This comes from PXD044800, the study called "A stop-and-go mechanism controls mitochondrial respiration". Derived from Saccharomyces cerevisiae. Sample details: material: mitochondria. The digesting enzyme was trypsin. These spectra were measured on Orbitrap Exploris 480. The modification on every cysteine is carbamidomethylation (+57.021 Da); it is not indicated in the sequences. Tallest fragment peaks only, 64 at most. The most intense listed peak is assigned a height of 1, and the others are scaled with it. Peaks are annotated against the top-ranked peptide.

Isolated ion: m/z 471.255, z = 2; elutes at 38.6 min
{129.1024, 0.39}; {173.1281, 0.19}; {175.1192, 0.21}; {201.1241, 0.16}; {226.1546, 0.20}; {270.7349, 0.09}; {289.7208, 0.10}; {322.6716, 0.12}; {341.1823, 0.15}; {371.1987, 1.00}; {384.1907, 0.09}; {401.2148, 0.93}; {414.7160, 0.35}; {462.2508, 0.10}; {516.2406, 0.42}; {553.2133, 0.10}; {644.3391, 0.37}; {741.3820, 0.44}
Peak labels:
- 175.1192: y1
- 401.2148: y3
- 516.2406: y4
- 644.3391: y5
- 322.6716: y5^2
- 741.3820: y6
- 371.1987: y6^2
- 414.7160: y7^2
- 201.1241: b2
- 384.1907: y3-NH3
- 173.1281: a2
- 462.2508: prec-H2O^2
- 226.1546: int PK
- 341.1823: int PKD
First choice: LSPKDPER - almost certain
Mods: none
Elemental formula: C40H68N12O14
Calculated monoisotopic mass: 940.4978 Da
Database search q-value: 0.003
Protein match: External NADH-ubiquinone oxidoreductase 1, mitochondrial (NDE1, P40215)
Species: Saccharomyces cerevisiae
Neutral mass: 940.495 Da
Residues the ladder does not order: P6-E7